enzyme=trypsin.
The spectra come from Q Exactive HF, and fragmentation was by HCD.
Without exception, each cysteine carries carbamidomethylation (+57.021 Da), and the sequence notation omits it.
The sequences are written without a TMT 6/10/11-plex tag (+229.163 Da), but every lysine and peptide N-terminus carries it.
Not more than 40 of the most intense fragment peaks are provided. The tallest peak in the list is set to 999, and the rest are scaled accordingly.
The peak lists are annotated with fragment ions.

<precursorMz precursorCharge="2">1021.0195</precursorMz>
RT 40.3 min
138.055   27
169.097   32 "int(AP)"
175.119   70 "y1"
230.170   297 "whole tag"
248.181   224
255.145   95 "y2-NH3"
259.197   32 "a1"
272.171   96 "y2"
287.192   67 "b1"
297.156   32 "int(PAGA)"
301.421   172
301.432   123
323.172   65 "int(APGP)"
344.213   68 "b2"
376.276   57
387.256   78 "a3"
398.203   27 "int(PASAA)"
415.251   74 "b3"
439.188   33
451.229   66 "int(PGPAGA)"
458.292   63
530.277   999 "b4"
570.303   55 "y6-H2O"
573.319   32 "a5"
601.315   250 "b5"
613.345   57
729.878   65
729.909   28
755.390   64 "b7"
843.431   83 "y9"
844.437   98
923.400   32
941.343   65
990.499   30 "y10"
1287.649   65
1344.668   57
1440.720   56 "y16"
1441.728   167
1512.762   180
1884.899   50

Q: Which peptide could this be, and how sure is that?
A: GGADAPGPAGAFPASAASSPR, probability 99%

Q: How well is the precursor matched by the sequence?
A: +0.8 ppm, based on a calculated m/z of 1021.0187.

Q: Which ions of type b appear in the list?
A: b1, b2, b3, b4, b5 and b7.

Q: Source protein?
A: Growth arrest-specific protein 1 (Gas1, Q01721), residues 79 to 99.

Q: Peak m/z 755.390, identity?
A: The peak at m/z 755.390 comes from b7, that is, the first 7 residues (GGADAPG), charge 1+.